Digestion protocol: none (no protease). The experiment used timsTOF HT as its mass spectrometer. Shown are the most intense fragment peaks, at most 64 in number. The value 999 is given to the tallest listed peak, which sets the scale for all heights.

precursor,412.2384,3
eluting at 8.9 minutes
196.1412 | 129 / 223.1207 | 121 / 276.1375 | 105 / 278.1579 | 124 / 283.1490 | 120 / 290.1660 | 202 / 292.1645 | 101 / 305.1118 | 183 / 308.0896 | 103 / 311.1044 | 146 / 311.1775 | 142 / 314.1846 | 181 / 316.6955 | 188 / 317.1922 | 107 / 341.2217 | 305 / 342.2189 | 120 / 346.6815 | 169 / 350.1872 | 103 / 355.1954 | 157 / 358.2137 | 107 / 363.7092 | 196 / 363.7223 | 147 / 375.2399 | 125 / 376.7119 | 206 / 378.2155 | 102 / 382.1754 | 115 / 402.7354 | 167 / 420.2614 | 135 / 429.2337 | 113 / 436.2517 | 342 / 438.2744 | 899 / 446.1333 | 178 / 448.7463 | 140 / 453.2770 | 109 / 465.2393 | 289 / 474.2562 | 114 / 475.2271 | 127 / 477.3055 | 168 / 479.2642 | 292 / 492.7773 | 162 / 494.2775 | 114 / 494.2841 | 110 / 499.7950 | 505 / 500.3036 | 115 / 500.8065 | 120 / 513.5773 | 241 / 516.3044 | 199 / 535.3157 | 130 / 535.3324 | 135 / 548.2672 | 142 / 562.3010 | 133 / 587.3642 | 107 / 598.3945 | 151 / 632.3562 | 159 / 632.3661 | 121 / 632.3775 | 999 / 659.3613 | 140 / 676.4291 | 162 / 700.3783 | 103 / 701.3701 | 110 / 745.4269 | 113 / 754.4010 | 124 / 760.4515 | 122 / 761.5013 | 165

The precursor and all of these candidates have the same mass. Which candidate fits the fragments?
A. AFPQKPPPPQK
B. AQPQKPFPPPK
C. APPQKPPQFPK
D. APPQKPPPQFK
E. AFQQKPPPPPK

Answer: E
b and y ion matches: 0 for A, 2 for B, 0 for C, 0 for D and 7 for E.

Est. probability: 98%
Fragment matches: 341.22 y(3) | 438.27 y(4) | 535.32 y(5) | 632.38 y(6) | 316.70 y(6)++ | 475.23 b(4) | 700.38 b(6) | 420.26 y(4)-H2O | 436.25 y(8)-NH3++ | 292.16 internal PPP